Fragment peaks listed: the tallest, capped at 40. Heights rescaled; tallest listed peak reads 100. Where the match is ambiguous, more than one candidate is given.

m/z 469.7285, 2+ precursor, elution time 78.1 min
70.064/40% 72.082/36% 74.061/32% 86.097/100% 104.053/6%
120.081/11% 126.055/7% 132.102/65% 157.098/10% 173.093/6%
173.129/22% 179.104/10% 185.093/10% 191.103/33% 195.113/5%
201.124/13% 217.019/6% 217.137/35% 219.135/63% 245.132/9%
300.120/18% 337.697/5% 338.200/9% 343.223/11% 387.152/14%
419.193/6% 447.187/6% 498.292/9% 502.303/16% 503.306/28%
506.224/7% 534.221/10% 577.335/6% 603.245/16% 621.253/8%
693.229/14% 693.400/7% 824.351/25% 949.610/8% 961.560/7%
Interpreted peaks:
70.064 → imm. P
72.082 → imm. V
86.097 → imm. L/I
120.081 → imm. F
132.102 → y1
157.098 → a2
185.093 → b2
201.124 → y2-H2O
219.135 → y2
300.120 → internal PSD
387.152 → b4
447.187 → internal PSDF
506.224 → a5
534.221 → b5
603.245 → b6-H2O
621.253 → b6
Peptide: SPSDFSVSL (confidence 0.99)
Elemental formula: C41H63N9O16
Precursor mass error: +3.4 ppm
Bond coverage: 6 of 8
Protein match: Cytoplasmic protein NCK2 (NCK2, O43639)
Precursor neutral mass: 937.442 Da

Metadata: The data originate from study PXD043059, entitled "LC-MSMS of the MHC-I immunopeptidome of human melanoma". Sample organism: Homo sapiens. Sample conditions: extract: MHC class I immunoprecipitated peptides. No protease digestion was performed before the peptides were measured. These spectra were measured on orbitrap.